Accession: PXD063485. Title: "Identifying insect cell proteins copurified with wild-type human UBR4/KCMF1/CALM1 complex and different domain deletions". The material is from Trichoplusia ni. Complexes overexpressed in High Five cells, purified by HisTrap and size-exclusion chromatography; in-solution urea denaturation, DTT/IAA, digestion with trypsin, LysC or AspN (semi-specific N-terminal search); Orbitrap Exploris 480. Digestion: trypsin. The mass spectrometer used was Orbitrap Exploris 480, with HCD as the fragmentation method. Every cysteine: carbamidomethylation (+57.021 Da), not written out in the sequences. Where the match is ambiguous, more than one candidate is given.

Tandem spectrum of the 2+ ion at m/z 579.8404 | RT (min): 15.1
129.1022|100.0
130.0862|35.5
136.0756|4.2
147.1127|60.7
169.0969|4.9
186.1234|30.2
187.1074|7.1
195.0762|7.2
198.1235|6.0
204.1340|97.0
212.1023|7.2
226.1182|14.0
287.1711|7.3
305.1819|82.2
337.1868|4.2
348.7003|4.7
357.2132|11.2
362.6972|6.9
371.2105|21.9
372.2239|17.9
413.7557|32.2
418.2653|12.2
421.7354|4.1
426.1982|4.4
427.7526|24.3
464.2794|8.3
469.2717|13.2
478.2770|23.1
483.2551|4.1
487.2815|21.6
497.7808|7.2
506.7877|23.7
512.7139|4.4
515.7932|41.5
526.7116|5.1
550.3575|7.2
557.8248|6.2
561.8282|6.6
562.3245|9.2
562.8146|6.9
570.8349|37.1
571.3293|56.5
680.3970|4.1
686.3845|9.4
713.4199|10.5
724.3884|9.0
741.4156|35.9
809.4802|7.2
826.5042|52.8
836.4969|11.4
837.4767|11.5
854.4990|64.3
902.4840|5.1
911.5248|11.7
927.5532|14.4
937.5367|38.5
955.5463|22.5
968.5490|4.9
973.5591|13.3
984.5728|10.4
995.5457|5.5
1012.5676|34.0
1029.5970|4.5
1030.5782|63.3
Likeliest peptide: KGHRVYITGK [0.99]
Chemical formula: C52H87N17O13 | Theoretical neutral mass: 1157.6669 Da | Precursor mass error: -0.6 ppm | Explained intensity: 84% | Cleavages seen: 8 of 9 | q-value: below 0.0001 | Protein match: Single-stranded DNA-binding protein, mitochondrial (LOC113508427, A0A7E5X262) | Position in protein: 103-112 | Protein's organism: Trichoplusia ni | Observed mass: 1157.666 Da | Residues whose order the peaks leave open: V5-Y6
Interpreted peaks:
129.1022 y1-H2O
130.0862 y1-NH3
136.0756 imm. Y
147.1127 y1
169.0969 b2-NH3
186.1234 b2
187.1074 y2-NH3
204.1340 y2
287.1711 y3-H2O
305.1819 y3
362.6972 b6-NH3²⁺
371.2105 b6²⁺
418.2653 y4
427.7526 b7²⁺
469.2717 b8-H2O²⁺
478.2770 b8²⁺
487.2815 y8²⁺
497.7808 b9-H2O²⁺
506.7877 b9²⁺
515.7932 y9²⁺
570.8349 precursor-H2O²⁺
571.3293 precursor-NH3²⁺
680.3970 y6
713.4199 a6
724.3884 b6-NH3
741.4156 b6
826.5042 a7
836.4969 y7
837.4767 b7-NH3
854.4990 b7
927.5532 a8
937.5367 b8-H2O
955.5463 b8
973.5591 y8
984.5728 a9
995.5457 b9-NH3
1012.5676 b9
1030.5782 y9